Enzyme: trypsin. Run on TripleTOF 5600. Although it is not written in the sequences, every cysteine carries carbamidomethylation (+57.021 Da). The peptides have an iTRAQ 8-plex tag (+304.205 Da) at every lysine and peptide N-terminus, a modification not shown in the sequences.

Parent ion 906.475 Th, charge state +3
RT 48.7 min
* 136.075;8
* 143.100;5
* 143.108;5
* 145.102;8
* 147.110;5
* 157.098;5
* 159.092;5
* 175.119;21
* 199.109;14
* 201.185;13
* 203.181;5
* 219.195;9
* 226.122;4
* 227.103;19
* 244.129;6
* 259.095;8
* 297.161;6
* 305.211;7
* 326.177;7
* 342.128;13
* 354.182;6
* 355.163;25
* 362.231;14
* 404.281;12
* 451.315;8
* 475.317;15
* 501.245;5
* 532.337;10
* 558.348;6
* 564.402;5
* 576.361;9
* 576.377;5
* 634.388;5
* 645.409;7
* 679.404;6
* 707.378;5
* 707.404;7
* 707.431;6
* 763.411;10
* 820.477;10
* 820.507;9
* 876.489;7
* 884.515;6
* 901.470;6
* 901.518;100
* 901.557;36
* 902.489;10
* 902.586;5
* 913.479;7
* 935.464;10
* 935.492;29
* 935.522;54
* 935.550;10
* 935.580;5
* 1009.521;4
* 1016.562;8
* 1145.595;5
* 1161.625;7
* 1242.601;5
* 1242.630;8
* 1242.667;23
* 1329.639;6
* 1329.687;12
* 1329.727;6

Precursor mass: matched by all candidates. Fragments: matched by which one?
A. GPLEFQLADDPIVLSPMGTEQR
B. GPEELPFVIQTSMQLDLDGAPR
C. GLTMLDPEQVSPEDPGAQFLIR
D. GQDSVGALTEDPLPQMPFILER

C, namely GLTMLDPEQVSPEDPGAQFLIR. b and y ions matched in the spectrum: 3 for A, 2 for B, 13 for C and 3 for D.

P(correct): 0.99
Interpreted peaks:
| m/z | ion |
|---|---|
| 175.119 | y1 |
| 901.518 | y8 |
| 1016.562 | y9 |
| 1145.595 | y10 |
| 1242.630 | y11 |
| 1329.687 | y12 |
| 362.231 | b1 |
| 475.317 | b2 |
| 576.361 | b3 |
| 707.404 | b4 |
| 820.477 | b5 |
| 935.522 | b6 |
| 1161.625 | b8 |
| 884.515 | y8-NH3 |
| 558.348 | b3-H2O |
| 342.128 | int DPE |
| 355.163 | int PEQ |
| 501.245 | int PGAQF |
| 305.211 | tag ion |